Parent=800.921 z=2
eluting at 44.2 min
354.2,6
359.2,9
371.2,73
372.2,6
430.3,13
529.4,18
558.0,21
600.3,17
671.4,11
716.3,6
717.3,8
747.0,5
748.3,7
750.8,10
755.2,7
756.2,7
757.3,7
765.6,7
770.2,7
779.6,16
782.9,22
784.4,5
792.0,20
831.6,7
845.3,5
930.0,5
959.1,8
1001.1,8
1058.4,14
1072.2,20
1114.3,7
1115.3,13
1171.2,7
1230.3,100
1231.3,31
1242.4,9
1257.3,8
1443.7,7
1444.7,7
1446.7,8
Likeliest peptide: [+229.1629]-EAVAAC[+57.0215]QVGDPVR - 99%
Molecular formula: C64[13C]4H114N19[15N]O22S
Monoisotopic mass: 1599.8242 Da
Matched intensity: 67%
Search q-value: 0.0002
Species: Homo sapiens
Ions assigned:
mz,ion
354.2,y3-NH3
359.2,b1
371.2,y3
372.2,y3 M+1
430.3,b2
529.4,b3
600.3,b4
671.4,b5
770.2,y7
792.0,parent-H2O++
959.1,b7
1001.1,y9
1058.4,b8
1072.2,y10
1115.3,b9
1230.3,b10
1231.3,b10 M+1
1242.4,y12

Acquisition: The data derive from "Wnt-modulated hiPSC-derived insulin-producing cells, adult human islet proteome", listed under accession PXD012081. Organism of origin: Homo sapiens. The sample: run type: fraction series; material: hiPSC-derived pancreatic endocrine cells and adult pancreatic islets (mixed in TMT pool); extract: basic pH reversed-phase peptide fraction. Proteins were subjected to digestion with trypsin. MS2 spectra: CID, acquired on Orbitrap Fusion. Fragments were measured at unit resolution, so match them within 0.5 m/z.